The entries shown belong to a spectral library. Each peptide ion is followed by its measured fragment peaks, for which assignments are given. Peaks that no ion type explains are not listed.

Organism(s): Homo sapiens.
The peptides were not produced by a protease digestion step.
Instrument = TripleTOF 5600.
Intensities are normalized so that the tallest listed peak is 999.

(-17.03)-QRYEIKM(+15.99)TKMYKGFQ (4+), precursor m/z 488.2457
	136.075; 169 Imm-Y
	268.141; 173 b2
	414.174; 180 b3-NH3
	479.274; 244 y4
	560.238; 999 b4
	580.318; 173 b9-H2O²⁺
	589.307; 175 b9²⁺
	639.327; 253 y10²⁺
	642.331; 316 y5
	673.336; 522 b5
	773.364; 390 y6
	783.421; 186 b6-H2O
	801.426; 392 b6
	1002.539; 204 y8
	1803.908; 202 b14
Certainty: 99%

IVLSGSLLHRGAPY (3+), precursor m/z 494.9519
	110.073; 112 Imm-H
	185.162; 384 a2
	213.161; 233 b2
	279.129; 314 y2
	350.176; 59 y3
	364.229; 59 int. LLH
	563.297; 178 y5
	579.304; 255 y11²⁺
	635.848; 999 y12²⁺
	685.383; 134 y13²⁺
	700.351; 345 y6
	813.430; 463 y7
	926.524; 167 y8
	1013.551; 142 y9
	1070.557; 349 y10
	1157.616; 353 y11
	1482.842; 316 precursor
Certainty: 99%

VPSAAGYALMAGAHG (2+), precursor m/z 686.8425
	169.132; 342 a2
	197.134; 691 b2
	213.100; 504 y2
	292.128; 429 int. AGY
	327.166; 368 int. PSAA
	341.153; 675 y4
	355.190; 572 b4
	412.190; 351 y5
	543.237; 414 y6
	637.308; 917 y14²⁺
	656.308; 645 y7
	727.342; 999 y8
	890.434; 954 y9
	947.444; 601 y10
	1018.480; 374 y11
	1089.547; 371 b12
	1176.555; 916 y13
Certainty: 99%